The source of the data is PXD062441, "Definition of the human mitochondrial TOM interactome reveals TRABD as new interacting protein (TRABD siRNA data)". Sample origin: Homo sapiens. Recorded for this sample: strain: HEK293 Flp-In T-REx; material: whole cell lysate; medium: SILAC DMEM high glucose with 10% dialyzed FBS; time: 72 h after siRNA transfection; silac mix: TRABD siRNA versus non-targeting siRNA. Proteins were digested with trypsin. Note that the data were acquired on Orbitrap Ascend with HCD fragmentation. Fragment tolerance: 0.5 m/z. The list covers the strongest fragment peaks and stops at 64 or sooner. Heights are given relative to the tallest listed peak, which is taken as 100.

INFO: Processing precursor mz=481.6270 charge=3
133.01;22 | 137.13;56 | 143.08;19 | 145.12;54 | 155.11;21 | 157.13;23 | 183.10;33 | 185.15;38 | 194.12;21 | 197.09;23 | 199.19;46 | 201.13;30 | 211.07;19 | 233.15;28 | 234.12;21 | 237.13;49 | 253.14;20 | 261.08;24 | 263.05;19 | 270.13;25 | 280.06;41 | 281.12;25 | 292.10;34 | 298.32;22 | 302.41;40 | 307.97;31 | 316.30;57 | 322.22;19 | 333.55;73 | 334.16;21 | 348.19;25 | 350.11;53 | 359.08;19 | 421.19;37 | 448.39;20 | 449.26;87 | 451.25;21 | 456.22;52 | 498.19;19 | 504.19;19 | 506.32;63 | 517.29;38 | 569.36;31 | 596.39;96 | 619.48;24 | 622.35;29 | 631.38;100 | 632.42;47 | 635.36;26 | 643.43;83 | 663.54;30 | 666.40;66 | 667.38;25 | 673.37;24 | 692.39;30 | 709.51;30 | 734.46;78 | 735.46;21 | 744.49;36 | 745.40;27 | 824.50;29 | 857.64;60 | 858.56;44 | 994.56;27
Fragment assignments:
  155.11 y1 +K[Label:13C(6)15N(2)]
  348.19 y3 +GK[Label:13C(6)15N(2)]
  596.39 y5 +FT
  709.51 y6 +I
  824.50 y7 +D
  237.13 b2 +VH
  350.11 b3 +L
  506.32 b5 +VG
  619.48 b6 +I
  734.46 b7 +D
  137.13 y1-H2O
  692.39 y6-NH3
  663.54 y12-H2O 2+
  322.22 a3
  449.26 y4 or b4
  498.19 y9 2+ or b9 2+
  994.56 y9 or b9
  735.46 b7 iso1
Match: VHLVGIDIFTGK[Label:13C(6)15N(2)]K[Label:13C(6)15N(2)] (prob. 0.99)
PTMs: a heavy SILAC label on K12 and a heavy SILAC label on K13 | Elemental formula: C55[13C]12H111N13[15N]4O17 | Monoisotopic mass: 1441.8628 Da | Error: -2.5 ppm | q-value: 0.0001